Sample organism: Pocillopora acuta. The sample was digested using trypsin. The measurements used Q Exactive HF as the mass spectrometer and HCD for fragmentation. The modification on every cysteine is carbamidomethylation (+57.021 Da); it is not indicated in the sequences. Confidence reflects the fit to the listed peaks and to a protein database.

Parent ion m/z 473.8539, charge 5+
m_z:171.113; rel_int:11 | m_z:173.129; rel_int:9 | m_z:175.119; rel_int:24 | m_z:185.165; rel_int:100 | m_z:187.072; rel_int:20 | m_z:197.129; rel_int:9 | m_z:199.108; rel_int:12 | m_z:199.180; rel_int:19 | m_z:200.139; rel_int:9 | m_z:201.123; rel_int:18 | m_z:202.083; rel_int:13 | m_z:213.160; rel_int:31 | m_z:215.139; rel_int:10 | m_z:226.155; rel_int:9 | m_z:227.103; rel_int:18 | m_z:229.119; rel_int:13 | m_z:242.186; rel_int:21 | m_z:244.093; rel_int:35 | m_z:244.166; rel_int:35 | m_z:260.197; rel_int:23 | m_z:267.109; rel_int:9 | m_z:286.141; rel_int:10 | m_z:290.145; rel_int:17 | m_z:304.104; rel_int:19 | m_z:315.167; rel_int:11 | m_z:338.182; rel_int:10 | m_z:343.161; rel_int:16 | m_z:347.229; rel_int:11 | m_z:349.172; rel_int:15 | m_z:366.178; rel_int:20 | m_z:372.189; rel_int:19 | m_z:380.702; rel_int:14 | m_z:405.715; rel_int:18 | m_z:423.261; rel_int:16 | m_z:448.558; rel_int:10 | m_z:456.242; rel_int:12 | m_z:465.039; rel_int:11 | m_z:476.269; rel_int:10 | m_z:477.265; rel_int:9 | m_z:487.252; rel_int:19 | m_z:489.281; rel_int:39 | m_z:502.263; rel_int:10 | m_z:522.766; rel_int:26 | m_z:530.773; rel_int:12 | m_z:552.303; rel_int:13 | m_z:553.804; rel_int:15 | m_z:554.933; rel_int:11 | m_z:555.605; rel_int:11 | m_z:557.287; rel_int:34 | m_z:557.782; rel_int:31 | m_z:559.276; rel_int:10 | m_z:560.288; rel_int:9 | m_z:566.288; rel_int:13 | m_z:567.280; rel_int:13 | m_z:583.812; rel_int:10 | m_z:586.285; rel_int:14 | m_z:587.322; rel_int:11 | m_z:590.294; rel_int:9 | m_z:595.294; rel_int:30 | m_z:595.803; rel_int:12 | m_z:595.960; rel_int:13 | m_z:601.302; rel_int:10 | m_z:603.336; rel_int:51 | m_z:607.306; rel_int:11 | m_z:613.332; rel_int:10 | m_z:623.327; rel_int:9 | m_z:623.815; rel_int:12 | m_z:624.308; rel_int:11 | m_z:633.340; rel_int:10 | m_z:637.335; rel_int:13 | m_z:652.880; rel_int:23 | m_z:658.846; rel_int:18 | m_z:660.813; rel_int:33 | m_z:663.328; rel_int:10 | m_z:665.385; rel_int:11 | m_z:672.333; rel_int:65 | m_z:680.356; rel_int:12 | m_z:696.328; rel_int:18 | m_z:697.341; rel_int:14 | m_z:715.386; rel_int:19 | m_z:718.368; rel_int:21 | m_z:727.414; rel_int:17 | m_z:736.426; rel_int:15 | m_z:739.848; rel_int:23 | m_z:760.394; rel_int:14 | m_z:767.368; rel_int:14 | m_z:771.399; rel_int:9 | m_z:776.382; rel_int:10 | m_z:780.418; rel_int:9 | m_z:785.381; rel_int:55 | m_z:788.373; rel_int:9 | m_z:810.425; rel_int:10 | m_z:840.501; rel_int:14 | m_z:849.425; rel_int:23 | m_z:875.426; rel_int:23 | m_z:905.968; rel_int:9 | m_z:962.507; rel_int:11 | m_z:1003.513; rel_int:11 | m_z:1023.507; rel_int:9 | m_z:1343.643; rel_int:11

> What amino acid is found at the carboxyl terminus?
Residue: lysine (K).

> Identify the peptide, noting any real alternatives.
VLGGEVLKPEPDQKDFHESLK (confidence 99%)

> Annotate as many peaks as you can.
185.165 a2, 213.160 b2, 242.186 a3, 244.093 int(GGE), 260.197 y2, 286.141 int(GEV), 343.161 int(GGEV), 347.229 y3, 372.189 y6-NH3²⁺, 380.702 y6²⁺, 448.558 y11³⁺, 456.242 b5, 476.269 y4, 502.263 y8²⁺, 557.287 y9-H2O²⁺, 557.782 y9-NH3²⁺, 566.288 y9²⁺, 613.332 y5, 623.815 y10²⁺, 637.335 y16³⁺, 663.328 y11-H2O²⁺, 672.333 y11²⁺, 680.356 y17³⁺, 718.368 y19³⁺, 760.394 y6, 776.382 y13-H2O²⁺, 785.381 y13²⁺, 849.425 y14²⁺, 875.426 y7, 905.968 y15²⁺, 1003.513 y8, 1343.643 y11

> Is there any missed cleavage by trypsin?
Yes; the enzyme missed 1, after K14.

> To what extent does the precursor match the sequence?
By calculation the m/z is 473.8538, which means an error of +0.2 ppm.

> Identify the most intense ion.
At m/z 185.165: a2, corresponding to the first 2 residues (VL), charge 1+, minus CO.

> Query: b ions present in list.
b2 and b5.